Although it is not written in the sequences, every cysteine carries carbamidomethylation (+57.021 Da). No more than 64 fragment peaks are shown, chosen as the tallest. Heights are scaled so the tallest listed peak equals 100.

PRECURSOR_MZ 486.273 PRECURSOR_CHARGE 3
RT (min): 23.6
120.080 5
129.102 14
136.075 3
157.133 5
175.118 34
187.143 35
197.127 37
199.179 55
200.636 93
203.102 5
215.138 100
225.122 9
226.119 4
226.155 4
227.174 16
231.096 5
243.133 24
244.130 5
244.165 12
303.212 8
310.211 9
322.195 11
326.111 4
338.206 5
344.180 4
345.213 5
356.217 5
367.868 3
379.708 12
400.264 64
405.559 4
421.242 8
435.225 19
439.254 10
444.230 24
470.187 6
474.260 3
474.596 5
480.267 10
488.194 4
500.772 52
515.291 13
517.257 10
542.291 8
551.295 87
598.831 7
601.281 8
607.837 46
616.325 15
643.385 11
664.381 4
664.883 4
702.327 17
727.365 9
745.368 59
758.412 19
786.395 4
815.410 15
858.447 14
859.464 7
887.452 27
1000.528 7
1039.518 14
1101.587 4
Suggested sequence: ELLTLEDKDPKR
Certainty: near certain
Modified residues: none
Molecular formula: C63H109N17O22
Calculated mass: 1455.7933 Da
Matched intensity: 72%
Bonds covered: 11 of 11
From protein: Small ribosomal subunit protein uS4 (rps-9, Q20228)
Location: 58-69
Taxon: Caenorhabditis elegans
Fragment matches: 175.118: y1, 303.212: y2, 400.264: y3, 200.636: y3^2, 515.291: y4, 643.385: y5, 322.195: y5^2, 758.412: y6, 379.708: y6^2, 887.452: y7, 444.230: y7^2, 1000.528: y8, 500.772: y8^2, 1101.587: y9, 551.295: y9^2, 367.868: y9^3, 607.837: y10^2, 405.559: y10^3, 664.381: y11^2, 243.133: b2, 356.217: b3, 435.225: y7-18^2, 542.291: y9-18^2, 598.831: y10-18^2, 225.122: b2-18, 338.206: b3-18, 439.254: b4-18, 1039.518: b9-18, 215.138: a2, 480.267: parent-18^3, 199.179: internal LL-28, 226.155: internal PK, 227.174: internal LL, 244.130: internal DK, 344.180: internal TLE, 488.194: internal EDKD, 664.883: y11^2 13C

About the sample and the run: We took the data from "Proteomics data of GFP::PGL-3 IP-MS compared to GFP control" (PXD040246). Species: Caenorhabditis elegans. Recorded for this sample: material: embryos; treatment: heat stress (26 °C); extract: GFP-Trap immunoprecipitation. The enzyme used for digestion was trypsin. MS2 spectra: HCD, acquired on Orbitrap Exploris 480.